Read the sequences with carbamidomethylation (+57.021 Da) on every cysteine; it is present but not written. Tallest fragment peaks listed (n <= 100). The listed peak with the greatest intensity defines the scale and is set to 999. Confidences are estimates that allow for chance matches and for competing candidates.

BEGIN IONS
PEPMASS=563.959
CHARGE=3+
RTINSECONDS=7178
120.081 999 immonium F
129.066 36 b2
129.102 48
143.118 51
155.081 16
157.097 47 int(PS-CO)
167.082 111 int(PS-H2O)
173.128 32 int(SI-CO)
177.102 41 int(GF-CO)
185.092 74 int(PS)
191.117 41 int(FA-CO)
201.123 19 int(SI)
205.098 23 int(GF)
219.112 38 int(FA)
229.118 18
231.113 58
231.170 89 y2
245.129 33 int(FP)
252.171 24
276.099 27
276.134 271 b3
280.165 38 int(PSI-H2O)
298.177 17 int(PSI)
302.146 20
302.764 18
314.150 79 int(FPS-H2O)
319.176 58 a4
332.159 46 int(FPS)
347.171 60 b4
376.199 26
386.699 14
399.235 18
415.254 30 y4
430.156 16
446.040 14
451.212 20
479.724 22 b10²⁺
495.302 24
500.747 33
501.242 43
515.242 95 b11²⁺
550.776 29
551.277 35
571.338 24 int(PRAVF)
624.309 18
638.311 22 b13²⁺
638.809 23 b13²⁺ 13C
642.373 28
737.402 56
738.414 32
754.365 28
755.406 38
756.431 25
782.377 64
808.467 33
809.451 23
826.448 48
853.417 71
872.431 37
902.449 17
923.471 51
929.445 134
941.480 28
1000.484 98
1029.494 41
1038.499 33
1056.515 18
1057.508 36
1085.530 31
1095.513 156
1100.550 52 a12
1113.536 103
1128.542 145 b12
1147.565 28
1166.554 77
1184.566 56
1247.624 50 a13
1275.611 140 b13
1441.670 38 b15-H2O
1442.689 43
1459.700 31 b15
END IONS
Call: AGFAGDDAPRAVFPSIV
Reliability: very high
Share of listed intensity explained: 59%; Bonds covered: 8 of 16; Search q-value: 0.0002; Measured neutral mass: 1688.855 Da; Termini: one end was not made by the enzyme; Order not fixed by the main ion series: A1-G2, G5-R10, P14-S15, I16-V17

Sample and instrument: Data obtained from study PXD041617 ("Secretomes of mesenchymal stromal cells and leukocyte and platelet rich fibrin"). Sampled organism(s): Homo sapiens. Sample details: material: L-PRF conditioned medium; extract: conditioned medium, 3 kDa ultrafiltration. The peptides result from digestion with trypsin. The fragmentation method was HCD, and the measurements were made on LTQ Orbitrap Elite.